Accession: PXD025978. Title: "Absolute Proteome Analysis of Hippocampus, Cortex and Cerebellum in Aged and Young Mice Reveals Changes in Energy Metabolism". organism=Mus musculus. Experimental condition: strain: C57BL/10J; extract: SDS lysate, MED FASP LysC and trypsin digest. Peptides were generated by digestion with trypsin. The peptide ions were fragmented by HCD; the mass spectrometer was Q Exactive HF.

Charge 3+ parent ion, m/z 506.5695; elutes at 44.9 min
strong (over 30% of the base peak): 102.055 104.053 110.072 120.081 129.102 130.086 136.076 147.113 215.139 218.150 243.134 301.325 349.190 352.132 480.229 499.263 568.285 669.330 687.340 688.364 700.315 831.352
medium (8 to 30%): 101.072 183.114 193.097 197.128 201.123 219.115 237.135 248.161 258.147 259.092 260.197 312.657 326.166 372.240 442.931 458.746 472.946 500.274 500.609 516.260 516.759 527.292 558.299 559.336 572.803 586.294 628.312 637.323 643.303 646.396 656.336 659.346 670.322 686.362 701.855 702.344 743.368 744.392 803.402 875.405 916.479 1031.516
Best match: LRDNSTMGYMMAK
Posterior probability: 99%
Alternative assignments: none in contention
Calculated monoisotopic mass: 1516.6836 Da
Precursor error: +2.0 ppm
Bond coverage: 9 of 12
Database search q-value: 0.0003
Taxon: Mus musculus
Specificity: one end was not made by the enzyme
Assigned peaks: immonium M = 104.053 | y1-H2O = 129.102 | y1-NH3 = 130.086 | immonium Y = 136.076 | y1 = 147.113 | y2-NH3 = 201.123 | y2 = 218.150 | y3 = 349.190 | int(MGY) = 352.132 | y4 = 480.229 | b4 = 499.263 | a5 = 558.299 | b5-H2O = 568.285 | b5 = 586.294 | a6 = 659.346 | b6-H2O = 669.330 | b6-NH3 = 670.322 | b6 = 687.340 | y6 = 700.315 | y7 = 831.352 | b8 = 875.405